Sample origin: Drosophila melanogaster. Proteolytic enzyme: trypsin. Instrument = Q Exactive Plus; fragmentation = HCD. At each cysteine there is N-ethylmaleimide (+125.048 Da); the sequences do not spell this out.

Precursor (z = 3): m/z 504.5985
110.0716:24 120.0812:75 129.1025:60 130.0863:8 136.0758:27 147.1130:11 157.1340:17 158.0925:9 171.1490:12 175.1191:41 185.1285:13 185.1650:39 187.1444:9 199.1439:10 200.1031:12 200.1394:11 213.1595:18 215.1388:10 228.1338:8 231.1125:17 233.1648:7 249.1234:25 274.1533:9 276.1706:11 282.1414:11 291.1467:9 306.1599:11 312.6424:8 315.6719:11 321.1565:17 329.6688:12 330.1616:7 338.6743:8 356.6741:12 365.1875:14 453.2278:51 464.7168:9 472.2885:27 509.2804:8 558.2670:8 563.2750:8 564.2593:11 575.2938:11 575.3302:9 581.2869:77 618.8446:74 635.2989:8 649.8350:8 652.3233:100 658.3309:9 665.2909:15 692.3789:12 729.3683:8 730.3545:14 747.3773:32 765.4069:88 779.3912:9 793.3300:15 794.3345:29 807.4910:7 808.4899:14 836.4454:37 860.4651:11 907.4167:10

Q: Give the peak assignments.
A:
* 175.1191 = y1 +R
* 306.1599 = y2 +M
* 453.2278 = y3 +F
* 581.2869 = y4 +Q
* 291.1467 = y4++
* 652.3233 = y5 +A
* 765.4069 = y6 +L
* 836.4454 = y7 +A
* 276.1706 = b2 +FK
* 575.2938 = b5 +GNQ
* 338.6743 = b6++ +T
* 747.3773 = b7 +A
* 860.4651 = b8 +L
* 158.0925 = y1-NH3
* 563.2750 = y4-H2O
* 564.2593 = y4-NH3
* 635.2989 = y5-NH3
* 558.2670 = b5-NH3
* 658.3309 = b6-H2O
* 329.6688 = b6-H2O++
* 330.1616 = b6-NH3++
* 729.3683 = b7-H2O
* 730.3545 = b7-NH3
* 365.1875 = b7-H2O++
* 157.1340 = internal-AL-CO
* 185.1285 = internal-AL
* 200.1031 = internal-AQ
* 120.0812 = immonium F

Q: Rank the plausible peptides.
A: {"FKGNQTALAQFMR": 0.98}

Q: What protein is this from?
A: Nuclear pore complex protein Nup133 (Nup133, Q9VCW3), residues 963 to 975.

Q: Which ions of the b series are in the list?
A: b2, b5, b6, b7 and b8.

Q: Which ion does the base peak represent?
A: m/z 652.3233 is labelled y5, which refers to the last 5 residues (AQFMR), charge 1+.